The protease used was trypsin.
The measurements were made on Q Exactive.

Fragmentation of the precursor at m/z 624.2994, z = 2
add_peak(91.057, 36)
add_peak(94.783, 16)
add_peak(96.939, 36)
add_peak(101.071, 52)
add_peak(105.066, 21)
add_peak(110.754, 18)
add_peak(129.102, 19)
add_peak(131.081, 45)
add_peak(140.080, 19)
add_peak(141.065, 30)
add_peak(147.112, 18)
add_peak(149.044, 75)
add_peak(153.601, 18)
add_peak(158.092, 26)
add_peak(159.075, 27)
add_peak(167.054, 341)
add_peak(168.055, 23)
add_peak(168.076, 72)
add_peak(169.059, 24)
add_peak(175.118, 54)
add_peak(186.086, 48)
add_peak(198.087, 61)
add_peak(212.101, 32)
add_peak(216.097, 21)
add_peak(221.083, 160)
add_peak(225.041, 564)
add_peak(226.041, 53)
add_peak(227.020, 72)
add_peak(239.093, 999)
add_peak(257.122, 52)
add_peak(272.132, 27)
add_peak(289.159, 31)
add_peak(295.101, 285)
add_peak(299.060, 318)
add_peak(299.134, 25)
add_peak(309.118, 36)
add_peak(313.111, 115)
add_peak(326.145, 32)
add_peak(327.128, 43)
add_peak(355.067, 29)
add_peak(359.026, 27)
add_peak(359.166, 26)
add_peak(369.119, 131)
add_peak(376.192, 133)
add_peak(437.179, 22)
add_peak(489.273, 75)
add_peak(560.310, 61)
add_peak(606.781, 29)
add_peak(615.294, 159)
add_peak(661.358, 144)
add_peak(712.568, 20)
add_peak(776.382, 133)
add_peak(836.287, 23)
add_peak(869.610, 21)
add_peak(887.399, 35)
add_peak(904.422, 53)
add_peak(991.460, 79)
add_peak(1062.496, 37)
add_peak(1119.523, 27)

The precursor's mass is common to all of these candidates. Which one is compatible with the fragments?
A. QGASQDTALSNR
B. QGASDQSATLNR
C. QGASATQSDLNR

A
The matched b and y ions number 10 for A, 6 for B and 5 for C.

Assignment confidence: 99%
Fragment matches: 615.29 precursor-H2O^2 | 661.36 y6 | 776.38 y7 | 376.19 y3 | 489.27 y4 | 168.08 b2-H2O | 560.31 y5 | 198.09 internal GAS-H2O | 175.12 y1 | 101.07 a1 | 257.12 b3 | 186.09 b2 | 327.13 b4-NH3 | 326.15 b4-H2O | 289.16 y2 | 272.13 y2-NH3 | 1119.52 y11 | 158.09 a2 | 359.17 y3-NH3 | 169.06 b2-NH3 | 216.10 internal GAS